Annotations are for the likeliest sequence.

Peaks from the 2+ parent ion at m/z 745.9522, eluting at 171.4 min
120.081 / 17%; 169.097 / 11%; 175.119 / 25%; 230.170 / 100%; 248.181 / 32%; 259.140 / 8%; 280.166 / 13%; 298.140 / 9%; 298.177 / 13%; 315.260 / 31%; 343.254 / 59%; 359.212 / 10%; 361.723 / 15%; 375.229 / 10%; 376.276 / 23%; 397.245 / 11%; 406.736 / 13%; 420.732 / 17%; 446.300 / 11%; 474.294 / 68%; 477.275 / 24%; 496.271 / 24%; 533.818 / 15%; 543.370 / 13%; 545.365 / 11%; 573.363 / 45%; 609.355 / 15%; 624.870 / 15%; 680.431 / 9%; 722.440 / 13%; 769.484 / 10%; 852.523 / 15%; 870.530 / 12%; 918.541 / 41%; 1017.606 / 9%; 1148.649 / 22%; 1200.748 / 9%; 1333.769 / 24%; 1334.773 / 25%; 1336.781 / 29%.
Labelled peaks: 120.081 = imm(F) | 175.119 = y1 | 230.170 = intact tag | 259.140 = y2-NH3 | 280.166 = internal PVT-H2O | 298.177 = internal PVT | 315.260 = a1 | 343.254 = b1 | 397.245 = internal VPVT | 446.300 = a2 | 474.294 = b2 | 545.365 = a3 | 573.363 = b3 | 769.484 = b5 | 852.523 = b6-H2O | 870.530 = b6 | 918.541 = y8 | 1017.606 = y9 | 1148.649 = y10
Proposed sequence: [TMT6plex]-LMVPVTVVFTR
Estimated probability: 99%
Runners-up: none close
Elemental formula: C67[13C]4H120N15[15N]O16S; Monoisotopic mass: 1489.8893 Da; Precursor mass error: +0.3 ppm; Explained intensity: 60%; Protein: GPI-anchor transamidase component PIGS (PIGS, Q96S52); Position in protein: 61-71; Stretches of unproven order: P4-V5, V7-T10

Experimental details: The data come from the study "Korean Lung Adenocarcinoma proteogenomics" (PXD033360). Sample: Homo sapiens. Recorded for this sample: material: lung tissue; clinical group: never-smoker lung adenocarcinoma without EGFR or ALK alteration; extract: tryptic peptides, high-pH reversed-phase fraction, global proteome; fraction: 10. The proteins underwent trypsin digestion. Acquired on Q Exactive with HCD.